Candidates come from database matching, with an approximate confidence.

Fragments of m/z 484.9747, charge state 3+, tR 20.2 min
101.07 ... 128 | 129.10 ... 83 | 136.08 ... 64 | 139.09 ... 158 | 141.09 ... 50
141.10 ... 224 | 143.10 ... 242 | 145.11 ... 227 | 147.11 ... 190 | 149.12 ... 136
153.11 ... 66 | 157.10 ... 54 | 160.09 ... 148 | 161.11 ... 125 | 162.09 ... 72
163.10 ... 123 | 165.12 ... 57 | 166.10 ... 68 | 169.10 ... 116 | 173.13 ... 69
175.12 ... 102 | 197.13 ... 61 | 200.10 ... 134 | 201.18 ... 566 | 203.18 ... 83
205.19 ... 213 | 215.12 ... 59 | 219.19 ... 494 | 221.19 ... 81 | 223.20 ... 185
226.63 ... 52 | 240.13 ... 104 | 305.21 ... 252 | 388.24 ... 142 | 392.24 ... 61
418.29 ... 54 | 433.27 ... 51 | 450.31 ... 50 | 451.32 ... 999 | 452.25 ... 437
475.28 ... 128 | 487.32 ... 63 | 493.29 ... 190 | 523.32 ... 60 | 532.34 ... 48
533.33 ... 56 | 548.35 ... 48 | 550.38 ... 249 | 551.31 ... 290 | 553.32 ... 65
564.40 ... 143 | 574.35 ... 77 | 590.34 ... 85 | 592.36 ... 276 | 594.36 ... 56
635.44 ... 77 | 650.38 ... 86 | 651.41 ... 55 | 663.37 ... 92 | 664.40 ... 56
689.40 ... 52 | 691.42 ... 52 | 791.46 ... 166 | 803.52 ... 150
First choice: (itraq8)-M(ox)VVPAALK(itraq8)
How sure: secure, 99%
Modified residues: an iTRAQ 8-plex tag on the N-terminus, oxidation on M1 and an iTRAQ 8-plex tag on K8; Calculated mass: 1451.8995 Da; Precursor mass error: +1.9 ppm; Matched intensity: 29%; Cleavages seen: 6 of 7; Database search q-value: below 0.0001; Residues whose order the peaks leave open: P4-A5
Ions assigned: 240.13 [internal PAA] | 305.21 [whole tag] | 451.32 [y1] | 452.25 [b1] | 487.32 [b2-CH4SO] | 523.32 [a2] | 551.31 [b2] | 564.40 [y2] | 635.44 [y3] | 650.38 [b3] | 803.52 [y5]

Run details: Sample origin: Acanthochromis polyacanthus. Experimental condition: material: whole brain; time: juvenile, 5 weeks old; extract: protein, tryptic peptides, SCX fractionated; mixed channels: control and elevated CO2 (short-term, long-term, inter-generational) for sensitive and tolerant parental phenotypes. Protease: trypsin. What were the spectra measured on? Q Exactive HF.